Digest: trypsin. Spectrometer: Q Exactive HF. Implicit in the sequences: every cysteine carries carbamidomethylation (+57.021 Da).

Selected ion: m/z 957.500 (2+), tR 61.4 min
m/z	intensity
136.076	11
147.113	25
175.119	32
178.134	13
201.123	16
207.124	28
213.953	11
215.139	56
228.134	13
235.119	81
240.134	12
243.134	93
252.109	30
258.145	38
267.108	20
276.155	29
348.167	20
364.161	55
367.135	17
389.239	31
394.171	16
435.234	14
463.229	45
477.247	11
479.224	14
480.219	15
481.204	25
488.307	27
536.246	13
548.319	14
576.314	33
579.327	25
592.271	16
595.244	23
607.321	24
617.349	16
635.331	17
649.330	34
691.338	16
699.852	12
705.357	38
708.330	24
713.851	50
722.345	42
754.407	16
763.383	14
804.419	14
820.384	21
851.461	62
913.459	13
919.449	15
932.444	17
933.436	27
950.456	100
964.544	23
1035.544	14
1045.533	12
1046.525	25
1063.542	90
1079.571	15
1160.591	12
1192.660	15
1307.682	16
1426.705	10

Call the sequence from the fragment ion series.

Precursor neutral mass is 1912.985 Da (m/z 957.500, charge state 2+).

y ladder, starting at 19.018 for water plus a proton, read from the C-terminus:
y1 147.113: +128.095 = K
y2 276.155: +129.042 = E
y3 389.239: +113.084 = L/I
y4 488.307: +99.068 = V
y5 617.349: +129.042 = E
y6 754.407: +137.058 = H
y7 851.461: +97.054 = P
y8 964.544: +113.083 = L/I
y9 1079.571: +115.027 = D
y10 1192.660: +113.089 = L/I
y11 1307.682: +115.022 = D
Beyond the last y ion, up to the whole peptide (MH+): 606.31 = an unassigned stretch

b series, N-terminal end first, starting from the mass of a proton (1.007):
b2 243.134: +242.127 = a gap that fits E + L/I, or K + N (order open)
b? 607.321: +364.187 = an unassigned stretch
b? 722.345: +115.024 = D
b? 950.456: +228.111 = a gap that fits D + L/I, or E + V, or M + P (order open)
b? 1063.542: +113.086 = L/I
b? 1160.591: +97.049 = P
b? 1426.705: +266.114 = a gap that fits E + H (order open)

Together the steps give [gap 242.127][gap 364.187]DLDLPHEVLEK, with each open stretch written as its mass. I and L are not distinguished.

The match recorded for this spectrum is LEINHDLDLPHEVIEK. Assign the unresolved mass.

LE weighs 242.127, for the gap of 242.127.
INH weighs 364.186, for the gap of 364.187.
Total: 1912.989 Da calculated, 1912.985 Da from the precursor.

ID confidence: 0.99
Matched peaks: 147.113 y1, 276.155 y2, 389.239 y3, 488.307 y4, 617.349 y5, 754.407 y6, 851.461 y7, 964.544 y8, 1079.571 y9, 1192.660 y10, 1307.682 y11, 243.134 b2, 607.321 b5, 722.345 b6, 950.456 b8, 1063.542 b9, 1160.591 b10, 649.330 b11^2, 1426.705 b12, 713.851 b12^2, 763.383 b13^2, 258.145 y2-H2O, 932.444 b8-H2O, 933.436 b8-NH3, 1045.533 b9-H2O, 215.139 a2, 579.327 a5, 1035.544 a9, 207.124 int. PH-CO, 228.134 int. IN, 235.119 int. PH, 252.109 int. NH, 267.108 int. HE, 364.161 int. PHE, 367.135 int. NHD, 463.229 int. DLPH, 477.247 int. LPHE, 480.219 int. INHD, 481.204 int. HDLD, 576.314 int. PHEVI, 705.357 int. PHEVIE